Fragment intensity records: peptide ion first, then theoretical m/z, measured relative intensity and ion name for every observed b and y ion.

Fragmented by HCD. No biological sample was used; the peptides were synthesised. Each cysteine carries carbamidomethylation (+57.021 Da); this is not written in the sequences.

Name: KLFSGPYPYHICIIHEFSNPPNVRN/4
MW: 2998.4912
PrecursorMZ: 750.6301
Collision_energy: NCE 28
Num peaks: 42
133.061 38 y1
242.186 14 b2
300.167 5 y5^2+
348.693 70 y6^2+
389.255 10 b3
405.714 4 y7^2+
502.273 6 y4
533.308 8 b5
595.803 18 b10^2+
599.326 48 y5
609.652 25 b15^3+
649.660 11 y16^3+
652.345 16 b11^2+
652.666 61 b16^3+
655.815 9 y11^2+
696.379 100 y6
701.689 23 b17^3+
712.357 7 y12^2+
730.700 28 b18^3+
732.361 19 b12^2+
736.365 21 y18^3+
768.714 22 b19^3+
768.900 7 y13^2+
788.903 7 b13^2+
793.424 19 b7
810.422 23 y7
845.445 31 b14^2+
848.915 14 y14^2+
871.089 13 y22^3+
871.430 14 b22^3+
897.454 30 y8
905.457 17 y15^2+
913.974 17 b15^2+
920.111 26 y23^3+
957.806 9 y24^3+
978.495 10 b16^2+
1044.522 17 y9
1052.030 10 b17^2+
1053.540 14 b9
1095.546 8 b18^2+
1104.044 11 y18^2+
1152.567 17 b19^2+

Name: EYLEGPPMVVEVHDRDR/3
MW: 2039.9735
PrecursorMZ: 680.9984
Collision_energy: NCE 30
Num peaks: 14
175.119 16 y1
290.146 1 y2
293.113 25 b2
406.197 4 b3
446.247 7 y3
513.260 2 y8^2+
562.794 5 y9^2+
628.314 3 y10^2+
676.841 19 y11^2+
725.367 35 y12^2+
753.878 100 y13^2+
797.401 2 y6
818.399 52 y14^2+
874.941 31 y15^2+

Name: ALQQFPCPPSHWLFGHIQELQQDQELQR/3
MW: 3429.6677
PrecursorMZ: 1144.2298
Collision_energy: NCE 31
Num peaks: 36
175.119 11 y1
185.128 15 b2
303.178 5 y2
313.187 34 b3
416.262 8 y3
441.246 34 b4
588.314 29 b5
673.363 33 y5
685.367 1 b6
788.390 8 y6
832.921 3 y13^2+
845.397 3 b7
861.432 4 y14^2+
916.448 12 y7
934.966 3 y15^2+
952.457 4 b16^2+
991.508 3 y16^2+
1044.507 14 y8
1084.548 6 y17^2+
1153.077 6 y18^2+
1157.591 13 y9
1196.593 5 y19^2+
1245.120 9 y20^2+
1263.594 2 b11
1286.634 11 y10
1293.646 89 y21^2+
1373.661 9 y22^2+
1414.692 25 y11
1422.188 100 y23^2+
1495.722 18 y24^2+
1527.776 8 y12
1559.751 4 y25^2+
1664.835 4 y13
1721.857 8 y14
1868.925 4 y15
1982.009 2 y16

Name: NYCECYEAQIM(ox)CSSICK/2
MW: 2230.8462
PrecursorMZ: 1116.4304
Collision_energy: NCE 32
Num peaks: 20
147.113 8 y1
278.114 48 b2
307.143 100 y2
420.228 20 y3
438.144 68 b3
507.260 35 y4
567.187 33 b4
594.292 31 y5
727.217 19 b5
754.322 70 y6
890.281 7 b6
901.358 87 y7
1014.442 69 y8
1019.323 18 b7
1090.360 7 b8
1142.500 43 y9
1213.537 66 y10
1218.419 7 b9
1342.580 43 y11
1505.643 15 y12

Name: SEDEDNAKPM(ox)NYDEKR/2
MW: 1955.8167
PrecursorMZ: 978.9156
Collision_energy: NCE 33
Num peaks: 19
175.119 26 y1
217.082 7 b2
303.214 20 y2
332.109 9 b3
432.257 25 y3
547.283 8 y4
576.178 8 b5
634.309 6 y10^2+
690.221 6 b6
691.330 20 y11^2+
710.347 6 y5
748.844 8 y12^2+
761.258 28 b7
813.365 13 y13^2+
824.390 6 y6
870.878 10 y14^2+
889.353 6 b8
1068.478 100 y8
1196.573 10 y9

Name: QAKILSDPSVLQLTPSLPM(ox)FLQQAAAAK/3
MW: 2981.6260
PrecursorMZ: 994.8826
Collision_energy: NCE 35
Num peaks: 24
147.113 63 y1
200.103 19 b2
216.134 16 y5^2+
218.150 21 y2
280.164 41 y6^2+
289.187 25 y3
344.193 19 y7^2+
360.224 31 y4
441.282 21 b4
520.293 30 b10^2+
554.366 26 b5
559.320 42 y6
576.835 18 b11^2+
596.313 79 y11^2+
687.378 53 y7
697.406 21 b13^2+
744.898 41 y14^2+
756.425 50 b7
800.462 27 y8
947.531 33 y9
1039.578 64 b10
1152.662 29 b11
1191.619 100 y11
1488.788 60 y14

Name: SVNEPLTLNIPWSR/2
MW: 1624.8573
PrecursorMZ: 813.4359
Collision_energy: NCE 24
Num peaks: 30
175.119 3 y1
187.108 9 b2
262.151 4 y2
301.151 23 b3
430.193 31 b4
448.230 3 y3
493.775 1 y8^2+
527.246 2 b5
545.283 100 y4
550.317 1 y9^2+
598.843 66 y10^2+
640.330 5 b6
658.367 11 y5
663.364 5 y11^2+
720.386 9 y12^2+
741.378 6 b7
769.920 1 y13^2+
772.410 27 y6
854.462 5 b8
885.494 20 y7
968.505 4 b9
986.542 21 y8
1081.589 16 b10
1099.626 7 y9
1178.642 2 b11
1196.679 93 y10
1325.721 7 y11
1364.721 1 b12
1439.764 5 y12
1451.753 1 b13